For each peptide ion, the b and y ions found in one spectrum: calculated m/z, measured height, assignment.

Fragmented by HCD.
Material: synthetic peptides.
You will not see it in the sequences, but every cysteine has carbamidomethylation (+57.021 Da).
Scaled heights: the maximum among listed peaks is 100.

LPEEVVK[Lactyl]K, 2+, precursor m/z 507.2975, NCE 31
147.113; 7.3 "y1"
211.144; 4.9 "b2"
273.186; 0.7 "y4(2+)"
340.187; 2.6 "b3"
347.229; 9.8 "y2"
446.297; 7.5 "y3"
450.755; 100.0 "y7(2+)"
469.229; 1.1 "b4"
545.366; 3.8 "y4"
568.298; 1.0 "b5"
667.366; 0.8 "b6"
674.408; 11.4 "y5"
803.451; 14.2 "y6"
900.504; 39.4 "y7"

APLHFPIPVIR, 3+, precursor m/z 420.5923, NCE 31
169.097; 2.5 "b2"
175.119; 31.8 "y1"
242.666; 18.2 "y4(2+)"
282.181; 0.7 "b3"
283.658; 3.8 "b5(2+)"
288.203; 11.7 "y2"
299.208; 0.7 "y5(2+)"
332.184; 12.2 "b6(2+)"
387.271; 16.9 "y3"
419.240; 11.1 "b4"
484.324; 100.0 "y4"
489.798; 1.9 "y8(2+)"
566.309; 26.5 "b5"
594.866; 3.3 "y10(2+)"
597.408; 3.3 "y5"
663.361; 6.9 "b6"
694.461; 9.7 "y6"
776.445; 9.0 "b7"
841.529; 3.1 "y7"

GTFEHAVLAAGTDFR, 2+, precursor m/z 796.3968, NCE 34
175.119; 51.8 "y1"
322.187; 100.0 "y2"
435.187; 7.9 "b4"
572.246; 9.8 "b5"
595.283; 13.0 "y5"
643.283; 22.7 "b6"
666.321; 11.6 "y6"
737.358; 28.2 "y7"
742.352; 13.7 "b7"
850.442; 29.8 "y8"
949.510; 26.1 "y9"
1020.547; 36.2 "y10"
1157.606; 9.0 "y11"

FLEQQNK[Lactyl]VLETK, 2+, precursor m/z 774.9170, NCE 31
147.113; 38.1 "y1"
248.160; 57.6 "y2"
261.160; 75.0 "b2"
377.203; 27.3 "y3"
390.202; 56.2 "b3"
490.287; 100.0 "y4"
516.290; 13.7 "y8(2+)"
518.261; 8.2 "b4"
580.320; 5.1 "y9(2+)"
589.356; 23.8 "y5"
646.320; 4.0 "b5"
760.362; 3.5 "b6"
789.472; 20.3 "y6"
903.515; 60.5 "y7"
960.479; 11.7 "b7"
1031.573; 43.6 "y8"
1159.632; 19.9 "y9"
1288.674; 29.3 "y10"
1301.674; 0.9 "b10"

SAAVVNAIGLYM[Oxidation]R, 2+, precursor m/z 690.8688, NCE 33
159.076; 33.6 "b2"
175.119; 17.2 "y1"
230.114; 100.0 "b3"
322.154; 4.0 "y2"
329.182; 46.2 "b4"
428.250; 6.7 "b5"
485.218; 10.1 "y3"
542.293; 3.1 "b6"
598.302; 5.6 "y4"
613.330; 8.3 "b7"
655.323; 45.9 "y5"
768.407; 28.5 "y6"
839.444; 19.0 "y7"
953.487; 46.0 "y8"
1052.556; 40.4 "y9"
1151.624; 6.8 "y10"
1222.661; 2.1 "y11"

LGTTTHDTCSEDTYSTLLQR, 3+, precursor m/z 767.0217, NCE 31
171.113; 6.0 "b2"
175.119; 47.9 "y1"
272.160; 33.3 "b3"
303.178; 15.8 "y2"
306.161; 0.4 "b6(2+)"
315.700; 1.0 "y5(2+)"
416.262; 19.1 "y3"
494.214; 3.6 "b9(2+)"
529.346; 25.8 "y4"
602.251; 2.5 "b11(2+)"
611.315; 7.9 "b6"
613.307; 2.1 "y10(2+)"
630.393; 40.2 "y5"
659.764; 6.8 "b12(2+)"
710.288; 14.6 "b13(2+)"
717.425; 100.0 "y6"
726.342; 1.9 "b7"
827.389; 9.3 "b8"
835.336; 2.3 "b15(2+)"
880.489; 47.5 "y7"
942.402; 0.9 "b17(2+)"
963.929; 0.5 "y16(2+)"
981.536; 11.5 "y8"
987.420; 7.3 "b9"
1014.452; 0.9 "y17(2+)"
1064.976; 2.6 "y18(2+)"
1074.452; 8.7 "b10"
1093.487; 0.5 "y19(2+)"
1096.563; 19.4 "y9"
1203.495; 8.8 "b11"
1225.606; 1.6 "y10"
1312.638; 1.8 "y11"
1318.522; 9.3 "b12"
1419.569; 3.5 "b13"
1472.669; 1.7 "y12"
1573.716; 2.0 "y13"
1825.802; 0.8 "y15"

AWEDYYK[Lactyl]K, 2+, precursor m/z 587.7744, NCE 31
147.113; 23.2 "y1"
258.124; 80.1 "b2"
347.229; 52.7 "y2"
387.166; 7.5 "b3"
502.193; 3.8 "b4"
510.292; 30.1 "y3"
665.257; 1.2 "b5"
673.356; 27.1 "y4"
788.383; 50.7 "y5"
917.425; 100.0 "y6"
1103.504; 3.2 "y7"

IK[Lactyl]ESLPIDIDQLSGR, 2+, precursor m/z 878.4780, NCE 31
175.119; 46.4 "y1"
232.140; 5.2 "y2"
314.207; 54.8 "b2"
432.257; 5.0 "y4"
443.250; 25.4 "b3"
508.772; 1.8 "y9(2+)"
530.282; 35.5 "b4"
560.315; 15.2 "y5"
643.366; 8.0 "b5"
675.342; 9.6 "y6"
740.419; 0.4 "b6"
788.426; 15.5 "y7"
791.422; 2.9 "b14(2+)"
903.453; 4.4 "y8"
968.530; 1.8 "b8"
1016.537; 15.2 "y9"
1113.590; 100.0 "y10"
1196.641; 12.2 "b10"
1226.674; 9.0 "y11"
1313.706; 10.0 "y12"
1324.699; 1.1 "b11"
1442.749; 27.1 "y13"